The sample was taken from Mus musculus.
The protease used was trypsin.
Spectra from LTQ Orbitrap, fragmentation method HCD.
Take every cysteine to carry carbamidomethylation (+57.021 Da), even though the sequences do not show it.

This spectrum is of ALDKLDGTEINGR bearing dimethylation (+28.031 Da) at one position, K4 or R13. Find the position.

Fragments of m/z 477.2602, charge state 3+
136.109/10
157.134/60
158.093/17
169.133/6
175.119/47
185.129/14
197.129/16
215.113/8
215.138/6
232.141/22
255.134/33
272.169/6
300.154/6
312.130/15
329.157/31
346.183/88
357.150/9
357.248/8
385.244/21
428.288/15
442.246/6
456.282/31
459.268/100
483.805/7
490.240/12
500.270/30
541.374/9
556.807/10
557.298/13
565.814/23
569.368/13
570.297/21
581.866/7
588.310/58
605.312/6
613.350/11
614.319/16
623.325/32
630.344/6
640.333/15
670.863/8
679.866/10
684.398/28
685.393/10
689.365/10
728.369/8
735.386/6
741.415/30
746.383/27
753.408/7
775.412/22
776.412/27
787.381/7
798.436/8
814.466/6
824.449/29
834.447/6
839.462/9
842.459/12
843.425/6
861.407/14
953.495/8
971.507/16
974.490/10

K4 is the modified position, so the peptide reads ALDK[Dimethyl]LDGTEINGR. y3 at 346.183, y4 at 459.268 and y5 at 588.310: consistent with K4, not with R13.

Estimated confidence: 90%
Peak labels:
a2 157.134
y1-NH3 158.093
y1 175.119
b2 185.129
y2-NH3 215.113
y2 232.141
b3 300.154
y3-NH3 329.157
y3 346.183
int LDK[Dimethyl] 385.244
a4 428.288
y4-NH3 442.246
b4 456.282
y4 459.268
int DK[Dimethyl]LD 500.270
a5 541.374
y10-H2O++ 556.807
y10-NH3++ 557.298
y10++ 565.814
b5 569.368
y5-H2O 570.297
y5 588.310
y11-H2O++ 614.319
y11++ 623.325
y12-H2O++ 670.863
y12++ 679.866
b6 684.398
y7-H2O 728.369
b7 741.415
y7 746.383
a8 814.466
b8-H2O 824.449
b8 842.459
y8 861.407
b9-H2O 953.495
b9 971.507
y9 974.490